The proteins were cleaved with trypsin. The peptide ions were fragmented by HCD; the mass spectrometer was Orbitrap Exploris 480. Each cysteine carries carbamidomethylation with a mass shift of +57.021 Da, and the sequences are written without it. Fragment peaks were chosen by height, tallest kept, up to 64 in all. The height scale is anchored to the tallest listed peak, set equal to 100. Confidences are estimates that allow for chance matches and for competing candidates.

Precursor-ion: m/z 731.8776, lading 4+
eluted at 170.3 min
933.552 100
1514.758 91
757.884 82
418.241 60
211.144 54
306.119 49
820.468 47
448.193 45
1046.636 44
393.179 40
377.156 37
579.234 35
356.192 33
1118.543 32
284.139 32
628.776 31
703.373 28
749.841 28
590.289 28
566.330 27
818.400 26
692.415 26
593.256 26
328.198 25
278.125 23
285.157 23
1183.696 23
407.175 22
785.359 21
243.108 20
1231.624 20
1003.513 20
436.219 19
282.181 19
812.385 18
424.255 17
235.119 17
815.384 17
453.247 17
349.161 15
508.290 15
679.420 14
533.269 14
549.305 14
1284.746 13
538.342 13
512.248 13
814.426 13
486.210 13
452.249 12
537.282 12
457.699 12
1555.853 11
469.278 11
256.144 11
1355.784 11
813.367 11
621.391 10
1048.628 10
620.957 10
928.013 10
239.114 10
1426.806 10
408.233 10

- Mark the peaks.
  508.290 (y4); 692.415 (y6 +AI); 820.468 (y7 +Q); 933.552 (y8 +L); 1046.636 (y9 +I); 1183.696 (y10 +H); 1284.746 (y11 +T); 1355.784 (y12 +A); 1426.806 (y13 +A); 1555.853 (y14 +E); 928.013 (y17++ +DAI); 306.119 (b3 +[-17.0265]-QGH); 377.156 (b4 +A); 448.193 (b5 +A); 579.234 (b6 +M); 407.175 (b8++ +PH); 457.699 (b9++ +T); 486.210 (b10++ +G); 593.256 (b12++ +VD); 628.776 (b13++ +A); 749.841 (b15++ +IE); 785.359 (b16++ +A); 328.198 (y3-NH3); 278.125 (a3); 349.161 (a4); 235.119 (internal PH); 239.114 (internal HT)

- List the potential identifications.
  [-17.0265]-QGHAAMPHTGVDAIEAATHILQAIYGLR, firm

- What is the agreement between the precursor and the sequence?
  Against the calculated m/z of 731.8764, the error is +1.7 ppm.

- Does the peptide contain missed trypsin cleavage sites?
  No missed sites.

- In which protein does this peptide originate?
  Acetylornithine deacetylase/succinyl-diaminopimelate desuccinylase related protein (Rmet_3442, Q1LHR2), residues 222 to 249.

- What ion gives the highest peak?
  The ion y8 gives the peak at m/z 933.552; it corresponds to the last 8 residues (LQAIYGLR), charge 1+.